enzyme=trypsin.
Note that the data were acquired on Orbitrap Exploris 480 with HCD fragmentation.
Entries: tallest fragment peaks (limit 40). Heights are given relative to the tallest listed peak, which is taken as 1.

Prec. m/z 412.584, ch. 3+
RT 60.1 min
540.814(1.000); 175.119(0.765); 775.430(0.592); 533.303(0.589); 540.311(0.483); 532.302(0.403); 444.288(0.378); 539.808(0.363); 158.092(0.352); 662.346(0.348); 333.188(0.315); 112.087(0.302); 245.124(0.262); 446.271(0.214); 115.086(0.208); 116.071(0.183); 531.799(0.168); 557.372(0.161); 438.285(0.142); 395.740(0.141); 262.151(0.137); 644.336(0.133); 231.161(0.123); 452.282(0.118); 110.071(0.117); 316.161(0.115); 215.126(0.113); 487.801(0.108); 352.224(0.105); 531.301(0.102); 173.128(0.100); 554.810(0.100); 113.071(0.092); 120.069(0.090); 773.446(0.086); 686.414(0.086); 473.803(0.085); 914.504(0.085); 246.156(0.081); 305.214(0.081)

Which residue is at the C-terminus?
Arginine, R.

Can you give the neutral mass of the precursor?
1234.730 Da; that is (m/z − 1.00728) times 3.

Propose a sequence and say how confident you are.
(tmtpro)-RLESLASR - high, 99%

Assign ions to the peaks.
y1 = 175.119 | y2 = 262.151 | y3 = 333.188 | y4 = 446.271 | y5 = 533.303 | y6 = 662.346 | y7 = 775.430 | b1²⁺ = 231.161 | b3²⁺ = 352.224 | b4²⁺ = 395.740 | b5²⁺ = 452.282 | b6²⁺ = 487.801 | y1-NH3 = 158.092 | y2-NH3 = 245.124 | y3-NH3 = 316.161 | y4-NH3²⁺ = 215.126 | y6-H2O = 644.336 | b2-NH3 = 557.372 | b3-NH3 = 686.414 | b4-NH3 = 773.446 | Imm-R-NH3 = 112.087 | whole tag = 305.214

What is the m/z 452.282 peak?
At m/z 452.282: b5²⁺, corresponding to the first 5 residues (RLESL), charge 2+.

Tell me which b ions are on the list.
b1, b3, b4, b5 and b6.